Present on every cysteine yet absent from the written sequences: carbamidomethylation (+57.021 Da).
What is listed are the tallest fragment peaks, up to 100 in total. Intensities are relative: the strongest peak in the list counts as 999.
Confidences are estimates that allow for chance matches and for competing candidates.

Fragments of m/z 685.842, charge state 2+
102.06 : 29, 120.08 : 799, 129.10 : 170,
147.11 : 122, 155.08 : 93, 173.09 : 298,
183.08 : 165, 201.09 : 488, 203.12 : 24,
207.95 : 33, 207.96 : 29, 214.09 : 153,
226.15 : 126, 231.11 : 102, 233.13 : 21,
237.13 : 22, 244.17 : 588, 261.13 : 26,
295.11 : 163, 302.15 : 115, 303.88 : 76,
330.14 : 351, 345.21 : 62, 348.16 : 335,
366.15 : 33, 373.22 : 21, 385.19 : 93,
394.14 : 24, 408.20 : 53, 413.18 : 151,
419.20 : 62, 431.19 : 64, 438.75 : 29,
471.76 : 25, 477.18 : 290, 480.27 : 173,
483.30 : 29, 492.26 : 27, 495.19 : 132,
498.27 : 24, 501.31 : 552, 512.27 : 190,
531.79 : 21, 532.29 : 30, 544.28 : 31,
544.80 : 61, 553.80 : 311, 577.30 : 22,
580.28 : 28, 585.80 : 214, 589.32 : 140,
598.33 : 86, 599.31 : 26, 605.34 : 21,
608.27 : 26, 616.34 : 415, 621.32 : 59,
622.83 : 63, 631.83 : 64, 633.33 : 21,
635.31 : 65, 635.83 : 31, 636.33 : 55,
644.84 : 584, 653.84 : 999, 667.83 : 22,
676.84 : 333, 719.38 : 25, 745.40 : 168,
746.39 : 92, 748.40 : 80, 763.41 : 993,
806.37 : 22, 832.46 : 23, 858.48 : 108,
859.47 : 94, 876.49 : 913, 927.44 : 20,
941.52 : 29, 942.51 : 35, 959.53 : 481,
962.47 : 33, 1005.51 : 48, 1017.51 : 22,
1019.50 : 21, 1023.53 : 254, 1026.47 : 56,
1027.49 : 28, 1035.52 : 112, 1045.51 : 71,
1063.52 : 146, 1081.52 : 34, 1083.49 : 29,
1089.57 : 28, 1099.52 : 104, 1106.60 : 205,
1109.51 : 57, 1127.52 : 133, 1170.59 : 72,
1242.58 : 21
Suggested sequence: EAFM[Oxidation]LFDRTPK
Est. probability: 0.99
Could also be: none in contention
PTMs: oxidation on M4
Elemental formula: C62H95N15O18S
Backbone bonds with an ion: 10 of 10
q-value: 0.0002
Observed mass: 1369.669 Da
Residues whose order the peaks leave open: none
What each peak is:
y1 +K 147.11
y2 +P 244.17
y3 +T 345.21
y4 +R 501.31
y5 +D 616.34
y6 +F 763.41
y7 +L 876.49
y7^2 438.75
y8 +M[Oxidation] 1023.53
y8^2 512.27
y9 +F 1170.59
y9^2 585.80
y10^2 +A 621.32
b2 +EA 201.09
b3 +F 348.16
b4 +M[Oxidation] 495.19
b5 +L 608.27
b8 +FDR 1026.47
b9 +T 1127.52
y1-H2O 129.10
y2-H2O 226.15
y4-H2O 483.30
y5-H2O 598.33
y5-NH3 599.31
y6-H2O 745.40
y6-NH3 746.39
y7-H2O 858.48
y7-NH3 859.47
y8-CH4SO 959.53
y8-H2O 1005.51
y8-CH4SO^2 480.27
y9-CH4SO 1106.60
y9-CH4SO^2 553.80
y10-CH4SO^2 589.32
b2-H2O 183.08
b3-H2O 330.14
b4-CH4SO 431.19
b4-H2O 477.18
b5-CH4SO 544.28
b7-CH4SO 806.37
b8-CH4SO 962.47
b9-CH4SO 1063.52
b9-H2O 1109.51
a1 102.06
a2 173.09
a5 580.28
a9 1099.52
precursor-CH4SO^2 653.84
precursor-H2O^2 676.84
internal M[Oxidation]L-CO 233.13
internal M[Oxidation]L 261.13
internal FM[Oxidation] 295.11
internal AFM[Oxidation] 366.15
internal FM[Oxidation]L 408.20
internal FDR 419.20
internal LFDR 532.29
imm(F) 120.08

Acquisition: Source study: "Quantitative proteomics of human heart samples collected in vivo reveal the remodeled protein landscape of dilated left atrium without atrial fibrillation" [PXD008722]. Sample organism: Homo sapiens. Recorded for this sample: material: right atrium biopsy; clinical group: mitral valve regurgitation; fraction: 1. The protein sample was treated with trypsin for digestion. Data were collected with HCD fragmentation on Q Exactive.